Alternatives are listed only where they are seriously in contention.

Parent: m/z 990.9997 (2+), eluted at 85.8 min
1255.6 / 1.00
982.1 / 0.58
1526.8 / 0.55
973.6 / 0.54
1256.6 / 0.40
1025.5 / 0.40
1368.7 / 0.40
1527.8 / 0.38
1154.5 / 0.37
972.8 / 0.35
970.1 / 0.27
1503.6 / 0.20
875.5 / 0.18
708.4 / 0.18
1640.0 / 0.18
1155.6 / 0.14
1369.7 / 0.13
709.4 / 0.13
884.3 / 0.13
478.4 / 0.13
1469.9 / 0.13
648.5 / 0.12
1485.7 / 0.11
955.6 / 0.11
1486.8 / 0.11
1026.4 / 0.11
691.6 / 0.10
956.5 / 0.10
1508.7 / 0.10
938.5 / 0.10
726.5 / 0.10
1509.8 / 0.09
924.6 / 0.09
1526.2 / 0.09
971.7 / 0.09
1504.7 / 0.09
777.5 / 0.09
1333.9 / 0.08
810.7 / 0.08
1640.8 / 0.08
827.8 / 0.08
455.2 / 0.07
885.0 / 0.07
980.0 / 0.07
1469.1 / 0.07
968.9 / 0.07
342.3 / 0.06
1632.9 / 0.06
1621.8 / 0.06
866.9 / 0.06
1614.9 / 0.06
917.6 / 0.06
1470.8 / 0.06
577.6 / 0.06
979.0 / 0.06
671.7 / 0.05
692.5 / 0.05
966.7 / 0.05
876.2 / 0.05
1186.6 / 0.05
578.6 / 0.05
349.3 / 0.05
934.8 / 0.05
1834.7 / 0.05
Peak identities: 349.3: y3 +MAK, 478.4: y4 +E, 648.5: y6 +AV, 777.5: y7 +E, 924.6: y8 +F, 1025.5: y9 +T, 1154.5: y10 +E, 1255.6: y11 +T, 1368.7: y12 +L, 1469.9: y13 +T, 1526.8: y14 +G, 1640.0: y15 +I, 342.3: b3 +VNQ, 455.2: b4 +I, 726.5: b7 +GTL, 1333.9: b12, 1503.6: b14 +AV, 1632.9: b15 +E, 1834.7: b17 +MA, 1508.7: y14-18, 1621.8: y15-18, 875.5: y16-18(2+), 708.4: b7-18, 810.7: b8-17, 938.5: b9-18, 1186.6: b11-18, 1485.7: b14-18, 1614.9: b15-18, 982.1: precursor-18(2+), 1026.4: y9 13C, 1155.6: y10 13C, 1256.6: y11 13C, 1369.7: y12 13C, 1470.8: y13 13C, 1504.7: b14 13C, 1509.8: y14-18 13C, 1527.8: y14 13C, 1640.8: y15 13C
ID: VNQIGTLTETFEAVEMAK
Conf.: firm, 99%
Other contenders: nothing close
Modifications: none
Intensity explained: 71%
Cleavages seen: 13 of 17

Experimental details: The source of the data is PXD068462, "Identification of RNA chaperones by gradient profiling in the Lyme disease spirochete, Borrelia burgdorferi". The sample derives from Borreliella burgdorferi. Gradient profiling of Borrelia burgdorferi lysate on a glycerol gradient to find RNA-binding proteins that co-sediment with small RNAs and nascent mRNAs. Proteins in each gradient fraction of one lysate were identified by label-free LC-MS/MS; candidate proteins were then tested for RNA chaperone activity in vitro. Peptides were generated by digestion with trypsin. Acquisition details: instrument LTQ Orbitrap Velos, fragmentation CID. Expect fragment mass errors of up to 0.5 m/z.